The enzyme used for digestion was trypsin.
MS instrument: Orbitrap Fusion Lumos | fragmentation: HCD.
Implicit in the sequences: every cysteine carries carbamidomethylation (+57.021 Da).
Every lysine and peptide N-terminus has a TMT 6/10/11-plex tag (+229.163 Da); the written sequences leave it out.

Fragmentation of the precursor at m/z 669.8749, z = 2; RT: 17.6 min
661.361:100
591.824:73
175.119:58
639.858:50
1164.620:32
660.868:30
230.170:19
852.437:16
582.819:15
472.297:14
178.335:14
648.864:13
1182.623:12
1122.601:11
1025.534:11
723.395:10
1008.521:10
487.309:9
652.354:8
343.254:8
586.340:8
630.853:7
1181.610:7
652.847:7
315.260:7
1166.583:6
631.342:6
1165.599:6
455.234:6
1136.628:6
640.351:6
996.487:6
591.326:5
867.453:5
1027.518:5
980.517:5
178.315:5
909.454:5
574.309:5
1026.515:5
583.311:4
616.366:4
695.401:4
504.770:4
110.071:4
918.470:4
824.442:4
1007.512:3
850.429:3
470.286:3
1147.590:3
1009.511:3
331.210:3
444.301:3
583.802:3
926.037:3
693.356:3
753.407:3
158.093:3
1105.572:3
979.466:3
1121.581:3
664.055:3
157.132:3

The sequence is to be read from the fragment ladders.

For precursor m/z 669.8749 and charge 2+: neutral mass 1337.735 Da.

y ladder (C-terminus first), start = water + proton (19.018):
y1 175.119: +156.101 = R
y 487.309: +312.190 = a mass that would fit R + R
y 753.407: +266.098 = a gap that could be E + H
y 867.453: +114.046 = N
y 996.487: +129.034 = E
Gap between the last y ion and the whole peptide (MH+): 342.26 = L/I with the terminal +229.16

b fragments, read from the N-terminus, starting with one proton (1.007):
b1 343.254: +342.247 = L/I with the terminal +229.16
b2 472.297: +129.043 = E
b3 586.340: +114.043 = N
b4 723.395: +137.055 = H
b5 852.437: +129.042 = E
b6 909.454: +57.017 = G
b7 1008.521: +99.067 = V
b8 1164.620: +156.099 = R
Between the last b ion and the whole peptide (MH+ - H2O): 156.11 = R

The assignment is IENHEGVRR, and calculation gives its mass as 1337.737 Da. Telling L from I takes more than these masses.

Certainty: confident, 99%
Marked peaks: 110.071: immonium H | 158.093: y1-NH3 | 175.119: y1 | 230.170: whole tag | 315.260: a1 | 343.254: b1 | 444.301: a2 | 455.234: b6++ | 470.286: y4-NH3 | 472.297: b2 | 487.309: y4 | 504.770: b7++ | 574.309: b8-NH3++ | 582.819: b8++ | 586.340: b3 | 660.868: p-H2O++ | 661.361: p-NH3++ | 695.401: a4 | 723.395: b4 | 753.407: y6 | 824.442: a5 | 850.429: y7-NH3 | 852.437: b5 | 867.453: y7 | 909.454: b6 | 979.466: y8-NH3 | 996.487: y8 | 1008.521: b7 | 1136.628: a8 | 1147.590: b8-NH3 | 1164.620: b8